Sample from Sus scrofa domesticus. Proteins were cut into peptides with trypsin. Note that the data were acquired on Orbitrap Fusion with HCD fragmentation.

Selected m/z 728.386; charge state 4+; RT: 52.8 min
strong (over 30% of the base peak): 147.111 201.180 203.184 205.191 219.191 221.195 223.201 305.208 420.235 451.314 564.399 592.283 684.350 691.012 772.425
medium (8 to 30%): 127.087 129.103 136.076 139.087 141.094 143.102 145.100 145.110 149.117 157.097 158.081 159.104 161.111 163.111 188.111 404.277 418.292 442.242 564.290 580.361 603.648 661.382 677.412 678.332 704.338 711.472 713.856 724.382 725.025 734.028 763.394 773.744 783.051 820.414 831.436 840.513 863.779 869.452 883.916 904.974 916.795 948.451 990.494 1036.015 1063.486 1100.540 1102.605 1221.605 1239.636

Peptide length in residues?
Residue count: 17.

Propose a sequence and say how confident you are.
[iTRAQ8plex]-DGDK[iTRAQ8plex]NNDGRIDFDEFLK[iTRAQ8plex]
Est. probability: 99%

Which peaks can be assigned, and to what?
420.235: b1
442.242: internal-DGRI
451.314: y1
564.290: a3
564.399: y2
592.283: b3
603.648: b11³⁺
684.350: b7²⁺
691.012: b13³⁺
704.338: b8-NH3²⁺
711.472: y3
734.028: b14³⁺
772.425: y10²⁺
773.744: y14³⁺
783.051: b15³⁺
840.513: y4
904.974: b11²⁺
1036.015: b13²⁺
1100.540: b14²⁺
1102.605: y6
1221.605: b16-H2O²⁺

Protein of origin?
Troponin C, skeletal muscle (TNNC2, P02587), residues 137 to 153; it is shared, with other genes numbering 11.